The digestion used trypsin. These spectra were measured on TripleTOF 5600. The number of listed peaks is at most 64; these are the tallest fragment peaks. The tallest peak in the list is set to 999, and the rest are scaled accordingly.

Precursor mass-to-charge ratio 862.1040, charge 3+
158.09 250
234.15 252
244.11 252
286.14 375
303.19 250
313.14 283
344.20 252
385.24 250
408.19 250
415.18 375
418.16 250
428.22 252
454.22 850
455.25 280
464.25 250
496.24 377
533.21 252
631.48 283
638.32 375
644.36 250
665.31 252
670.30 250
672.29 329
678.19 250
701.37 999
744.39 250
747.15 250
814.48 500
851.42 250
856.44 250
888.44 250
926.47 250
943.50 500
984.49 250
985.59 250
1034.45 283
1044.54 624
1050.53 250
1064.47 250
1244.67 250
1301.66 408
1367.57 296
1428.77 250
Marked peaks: y5 644.36; y6 701.37; y8 943.50; y9 1044.54; y11 1244.67; y12 1301.66; b7 672.29; b10 984.49; y8-NH3 926.47; a2 158.09; precursor-NH3^3 856.44; int DGI 286.14; int ISLA 385.24; int QVAE 428.22
Best match: NANDGISLAQVAEGSLTEIGNNLQR [high, 90%]
PTMs: none
Monoisotopic mass: 2583.2889 Da
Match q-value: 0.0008
Stretches of unproven order: N1-S7, L8-Q10, V11-E13, S15-L16, E18-I19, N21-R25